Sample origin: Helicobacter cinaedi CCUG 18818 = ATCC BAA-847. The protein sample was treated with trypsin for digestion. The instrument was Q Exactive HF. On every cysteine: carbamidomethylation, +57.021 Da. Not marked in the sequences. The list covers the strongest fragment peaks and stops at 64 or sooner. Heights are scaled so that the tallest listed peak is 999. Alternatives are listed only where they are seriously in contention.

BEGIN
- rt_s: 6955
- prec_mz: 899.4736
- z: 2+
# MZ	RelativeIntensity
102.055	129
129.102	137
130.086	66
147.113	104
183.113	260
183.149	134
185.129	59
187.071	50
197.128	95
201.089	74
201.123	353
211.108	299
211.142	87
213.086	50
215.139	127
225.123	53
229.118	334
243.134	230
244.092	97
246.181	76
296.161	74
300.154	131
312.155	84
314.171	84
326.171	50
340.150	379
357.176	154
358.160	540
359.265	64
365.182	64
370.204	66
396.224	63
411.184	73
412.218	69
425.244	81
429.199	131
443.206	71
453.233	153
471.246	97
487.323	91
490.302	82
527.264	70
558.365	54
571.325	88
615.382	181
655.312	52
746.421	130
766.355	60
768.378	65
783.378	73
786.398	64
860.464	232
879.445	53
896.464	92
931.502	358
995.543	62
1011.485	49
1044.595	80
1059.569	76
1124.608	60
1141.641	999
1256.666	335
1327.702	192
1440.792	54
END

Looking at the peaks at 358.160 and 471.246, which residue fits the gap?
The difference is 113.086, which corresponds to leucine or isoleucine (L/I), residue mass 113.084.

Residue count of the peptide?
Length: 17 residues.

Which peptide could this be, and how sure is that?
EVELADPIANMGAQLVK
Assignment confidence: very strong
Alternatives: none found

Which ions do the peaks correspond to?
102.055  a1
129.102  y1-H2O
130.086  y1-NH3
147.113  y1
183.149  internal PI-CO
185.129  internal LA
187.071  internal AD
201.123  a2
211.108  b2-H2O
211.142  internal PI
213.086  internal DP
215.139  internal EL-CO
225.123  internal EL-H2O
229.118  b2
243.134  internal EL
246.181  y2
296.161  internal ELA-H2O
300.154  internal LAD
314.171  internal ELA
326.171  internal DPI
340.150  b3-H2O
358.160  b3
359.265  y3
396.224  internal PIAN
429.199  internal ELAD
453.233  b4-H2O
471.246  b4
487.323  y4
527.264  internal PIANM
558.365  y5
571.325  y11(2+)
615.382  y6
746.421  y7
860.464  y8
931.502  y9
1044.595  y10
1124.608  y11-NH3
1141.641  y11
1256.666  y12
1327.702  y13
1440.792  y14

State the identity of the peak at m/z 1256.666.
The ion y12 accounts for m/z 1256.666: the last 12 residues (DPIANMGAQLVK), charge 1+.